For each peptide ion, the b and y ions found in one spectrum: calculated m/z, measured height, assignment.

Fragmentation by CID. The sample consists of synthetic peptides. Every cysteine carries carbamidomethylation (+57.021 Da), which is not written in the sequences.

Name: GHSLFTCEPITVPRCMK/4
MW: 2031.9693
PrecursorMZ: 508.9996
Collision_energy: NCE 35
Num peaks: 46
147.113 1 y1
195.088 1 b2
198.106 1 b4^2
231.117 1 y5^3
264.140 1 y6^3
271.640 2 b5^2
278.153 1 y2
282.120 1 b3
297.823 1 y7^3
322.164 5 b6^2
335.518 1 y8^3
346.173 1 y5^2
367.868 35 y9^3
395.204 4 b4
395.707 4 y6^2
402.179 6 b7^2
410.883 1 y10^3
438.184 11 y3
446.231 5 y7^2
464.226 8 y11^3
466.700 28 b8^2
497.909 18 y12^3
502.773 21 y8^2
515.227 1 b9^2
532.605 2 b14^3
542.272 6 b5
546.932 2 y13^3
551.299 100 y9^2
584.626 3 y14^3
594.285 3 y4
613.637 4 y15^3
615.820 26 y10^2
629.629 4 b16^3
643.320 36 b6
659.323 3 y16^3
671.827 7 b12^2
691.338 3 y5
695.836 15 y11^2
720.353 1 b13^2
746.359 5 y12^2
790.406 3 y6
798.404 1 b14^2
803.350 2 b7
876.436 1 y14^2
932.393 2 b8
988.481 1 y16^2

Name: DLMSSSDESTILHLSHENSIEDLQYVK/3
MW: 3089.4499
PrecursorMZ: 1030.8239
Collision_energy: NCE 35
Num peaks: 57
360.159 3 b3
383.211 1 y6^2
409.245 3 y3
447.191 3 b4
504.274 1 y8^2
534.223 1 b5
537.303 2 y4
621.255 1 b6
650.387 12 y5
669.333 1 y11^2
736.282 2 b7
737.862 9 y12^2
765.361 5 b14^2
765.414 5 y6
781.378 7 y13^2
808.877 2 b15^2
837.920 9 y14^2
865.324 3 b8
877.407 3 b16^2
894.457 12 y7
906.450 10 y15^2
941.928 4 b17^2
952.356 2 b9
962.992 29 y16^2
998.949 15 b18^2
1007.541 8 y8
1019.534 13 y17^2
1042.465 2 b19^2
1053.404 1 b10
1070.058 10 y18^2
1094.573 4 y9
1113.574 27 y19^2
1163.529 8 b21^2
1166.488 1 b11
1178.095 24 y20^2
1208.616 5 y10
1221.042 14 b22^2
1235.608 30 y21^2
1277.584 4 b23^2
1279.125 57 y22^2
1279.572 57 b12
1337.658 6 y11
1341.614 8 b24^2
1366.156 100 y24^2
1416.631 4 b13
1423.145 6 b25^2
1431.677 35 y25^2
1474.717 3 y12
1529.715 3 b14
1561.749 3 y13
1616.747 2 b15
1674.833 1 y14
1753.806 1 b16
1811.892 1 y15
1882.849 1 b17
1924.976 1 y16
1996.892 1 b18

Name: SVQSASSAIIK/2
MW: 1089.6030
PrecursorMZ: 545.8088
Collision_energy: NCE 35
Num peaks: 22
187.108 9 b2
260.197 9 y2
266.179 1 y5^2
315.166 13 b3
345.213 1 y7^2
373.281 5 y3
388.729 1 y8^2
402.198 6 b4
444.318 21 y4
452.759 100 y9^2
473.235 13 b5
502.293 1 y10^2
531.350 11 y5
560.267 4 b6
618.382 45 y6
647.299 2 b7
689.419 14 y7
718.337 2 b8
776.451 42 y8
831.421 8 b9
904.510 26 y9
944.505 10 b10

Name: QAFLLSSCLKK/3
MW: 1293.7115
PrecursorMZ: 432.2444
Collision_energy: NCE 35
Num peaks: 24
138.108 1 y2^2
147.113 6 y1
194.650 1 y3^2
200.103 2 b2
274.665 3 y4^2
275.208 2 y2
318.181 11 y5^2
347.171 2 b3
361.697 92 y6^2
388.292 9 y3
418.239 100 y7^2
460.255 1 b4
474.781 26 y8^2
548.315 57 y9^2
548.323 57 y4
573.340 2 b5
574.810 16 b10^2
583.834 9 y10^2
635.354 11 y5
660.372 1 b6
722.387 18 y6
835.471 1 y7
907.434 1 b8
1020.518 1 b9

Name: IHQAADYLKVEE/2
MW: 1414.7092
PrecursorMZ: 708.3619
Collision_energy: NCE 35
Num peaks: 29
251.150 34 b2
277.103 2 y2
318.659 1 b6^2
376.171 4 y3
379.209 18 b3
400.190 1 b7^2
448.224 1 y7^2
450.246 8 b4
504.266 25 y4
519.261 1 y9^2
520.780 19 b9^2
521.283 19 b5
570.314 35 b10^2
583.290 2 y10^2
617.350 11 y5
634.835 100 b11^2
636.310 25 b6
651.820 27 y11^2
780.414 21 y6
799.373 14 b7
895.441 19 y7
912.457 48 b8
966.478 17 y8
1037.515 33 y9
1040.552 24 b9
1139.621 19 b10
1165.573 41 y10
1268.663 3 b11
1302.632 1 y11

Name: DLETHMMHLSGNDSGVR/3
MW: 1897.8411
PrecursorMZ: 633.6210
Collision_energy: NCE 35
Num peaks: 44
175.119 1 y1
209.624 1 y4^2
229.118 8 b2
267.138 1 y5^2
274.187 1 y2
324.159 1 y6^2
331.209 3 y3
352.670 1 y7^2
358.161 5 b3
364.158 1 b6^2
396.186 1 y8^2
418.241 44 y4
429.678 1 b7^2
452.728 8 y9^2
459.209 5 b4
498.207 71 b8^2
521.257 17 y10^2
533.268 9 y5
554.749 33 b9^2
586.777 13 y11^2
596.267 17 b5
598.265 19 b10^2
626.776 3 b11^2
647.311 8 y6
652.298 17 y12^2
683.798 6 b12^2
704.332 40 y7
720.827 40 y13^2
727.308 10 b6
741.311 48 b13^2
784.827 1 b14^2
791.364 100 y8
858.348 17 b7
862.872 5 b16^2
892.414 1 y16^2
904.448 27 y9
995.407 20 b8
1041.507 6 y10
1108.491 2 b9
1172.548 3 y11
1195.523 1 b10
1252.545 1 b11
1303.588 1 y12
1481.615 1 b13

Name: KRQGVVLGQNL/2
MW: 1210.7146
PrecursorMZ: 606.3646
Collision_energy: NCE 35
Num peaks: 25
246.145 13 y2
285.180 8 b5^2
285.203 8 b2
334.714 1 b6^2
374.203 3 y3
391.256 2 b7^2
413.262 10 b3
419.767 2 b8^2
431.225 10 y4
470.283 4 b4
483.796 24 b9^2
540.817 100 b10^2
542.317 17 y10^2
544.309 17 y5
569.352 26 b5
643.377 10 y6
668.420 48 b6
742.446 1 y7
781.504 61 b7
799.467 1 y8
838.526 12 b8
927.526 5 y9
966.584 18 b9
1080.627 1 b10
1083.627 10 y10

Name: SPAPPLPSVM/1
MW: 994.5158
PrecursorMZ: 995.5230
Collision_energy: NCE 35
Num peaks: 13
336.159 1 y3
353.182 1 b4
433.212 7 y4
450.235 1 b5
546.296 1 y5
563.319 20 b6
643.348 3 y6
660.372 2 b7
740.401 100 y7
747.404 2 b8
811.438 12 y8
846.472 51 b9
908.491 1 y9

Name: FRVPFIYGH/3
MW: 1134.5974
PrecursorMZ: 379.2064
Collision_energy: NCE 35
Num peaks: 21
156.077 62 y1
188.584 6 y3^2
202.126 1 b3^2
213.098 13 y2
245.126 36 y4^2
250.653 14 b4^2
304.177 2 b2
318.661 1 y5^2
324.187 45 b5^2
367.187 100 y6^2
376.162 1 y3
403.245 10 b3
416.721 5 y7^2
462.261 8 b7^2
489.246 67 y4
494.772 1 y8^2
500.298 2 b4
636.314 4 y5
647.366 58 b5
733.367 1 y6
760.450 4 b6

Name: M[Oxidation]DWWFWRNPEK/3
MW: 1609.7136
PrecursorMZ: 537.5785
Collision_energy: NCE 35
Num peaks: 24
187.108 1 y3^2
244.129 3 y4^2
263.070 7 b2
276.155 1 y2
322.180 7 y5^2
373.208 6 y3
415.219 21 y6^2
449.149 13 b3
487.251 7 y4
488.754 26 y7^2
562.742 2 b7^2
581.793 55 y8^2
619.764 3 b8^2
635.228 6 b4
643.352 2 y5
674.833 100 y9^2
732.346 49 y10^2
732.811 49 b10^2
782.297 2 b5
829.432 2 y6
968.376 1 b6
976.500 2 y7
1124.477 1 b7
1238.520 1 b8

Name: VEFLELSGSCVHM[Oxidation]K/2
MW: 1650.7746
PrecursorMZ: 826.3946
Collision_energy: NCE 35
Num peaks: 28
294.148 8 y2
376.187 7 b3
431.207 9 y3
461.199 2 y8^2
489.271 6 b4
517.742 3 y9^2
530.276 2 y4
582.263 7 y10^2
618.313 8 b5
638.805 14 y11^2
690.306 9 y5
712.339 24 y12^2
731.397 10 b6
753.342 13 b13^2
777.338 17 y6
818.429 100 b7
834.360 11 y7
875.451 4 b8
921.392 28 y8
962.483 2 b9
1034.476 24 y9
1122.514 4 b10
1163.518 13 y10
1221.582 5 b11
1276.602 4 y11
1358.641 12 b12
1423.671 2 y12
1505.676 4 b13

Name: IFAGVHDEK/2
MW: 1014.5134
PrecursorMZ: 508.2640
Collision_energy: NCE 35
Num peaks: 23
147.113 1 y1
261.160 26 b2
264.624 1 y4^2
276.155 19 y2
313.176 1 b6^2
314.158 1 y5^2
332.197 6 b3
342.669 1 y6^2
370.690 1 b7^2
378.188 15 y7^2
389.218 2 b4
391.182 5 y3
435.211 1 b8^2
451.722 23 y8^2
488.287 5 b5
528.241 13 y4
625.346 5 b6
627.310 5 y5
684.331 22 y6
740.373 49 b7
755.368 100 y7
869.415 5 b8
902.437 10 y8